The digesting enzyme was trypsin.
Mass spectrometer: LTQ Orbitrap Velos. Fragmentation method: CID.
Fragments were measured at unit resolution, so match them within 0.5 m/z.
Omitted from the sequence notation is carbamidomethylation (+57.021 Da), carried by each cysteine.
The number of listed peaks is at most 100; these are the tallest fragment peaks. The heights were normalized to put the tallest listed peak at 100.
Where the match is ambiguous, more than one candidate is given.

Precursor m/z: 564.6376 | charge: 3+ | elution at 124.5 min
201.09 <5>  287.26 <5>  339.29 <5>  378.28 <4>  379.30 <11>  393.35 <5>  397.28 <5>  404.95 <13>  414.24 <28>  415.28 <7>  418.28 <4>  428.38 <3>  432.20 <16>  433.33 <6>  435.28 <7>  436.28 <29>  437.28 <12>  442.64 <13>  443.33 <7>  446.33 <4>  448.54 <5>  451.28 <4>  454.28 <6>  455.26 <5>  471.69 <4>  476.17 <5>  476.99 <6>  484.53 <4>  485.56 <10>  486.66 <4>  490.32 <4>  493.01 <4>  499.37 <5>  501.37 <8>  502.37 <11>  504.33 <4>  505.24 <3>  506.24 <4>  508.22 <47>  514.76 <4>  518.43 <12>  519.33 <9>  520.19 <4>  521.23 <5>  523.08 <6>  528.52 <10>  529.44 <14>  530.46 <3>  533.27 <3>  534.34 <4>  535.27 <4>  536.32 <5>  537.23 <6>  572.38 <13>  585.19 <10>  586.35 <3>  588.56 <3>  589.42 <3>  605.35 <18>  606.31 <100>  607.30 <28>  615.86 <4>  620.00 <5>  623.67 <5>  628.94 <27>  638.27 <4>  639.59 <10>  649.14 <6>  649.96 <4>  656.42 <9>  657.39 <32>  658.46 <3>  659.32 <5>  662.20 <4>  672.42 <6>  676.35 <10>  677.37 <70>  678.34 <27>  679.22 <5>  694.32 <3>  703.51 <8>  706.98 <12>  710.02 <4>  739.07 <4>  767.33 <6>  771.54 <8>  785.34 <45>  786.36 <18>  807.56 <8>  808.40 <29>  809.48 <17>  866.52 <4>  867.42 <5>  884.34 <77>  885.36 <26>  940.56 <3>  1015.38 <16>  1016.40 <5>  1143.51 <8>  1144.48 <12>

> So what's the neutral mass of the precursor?
It comes to 1690.891 Da, via (m/z − 1.00728) × 3.

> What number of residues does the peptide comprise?
Residue count: 18.

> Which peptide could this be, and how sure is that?
SGAAQGLAEVMAGLGVEK(+4) - 0.99

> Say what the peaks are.
606.31 → y6
884.34 → b10
677.37 → y7
508.22 → b11++
785.34 → b9
657.39 → b15++
808.40 → y8
436.28 → y4
607.30 → y6 isotope
678.34 → y7 isotope
628.94 → b14++
885.36 → b10 isotope
786.36 → b9 isotope
809.48 → y8 isotope
1015.38 → b11
572.38 → b13++
442.64 → b10++
404.95 → y8++
706.98 → b16++
379.30 → y3
639.59 → y13++
585.19 → b7
656.42 → b8
771.54 → b17++
703.51 → y14++
1143.51 → b13
767.33 → b9-H2O
1016.40 → b11 isotope
659.32 → y7-H2O
638.27 → b8-H2O
586.35 → b7 isotope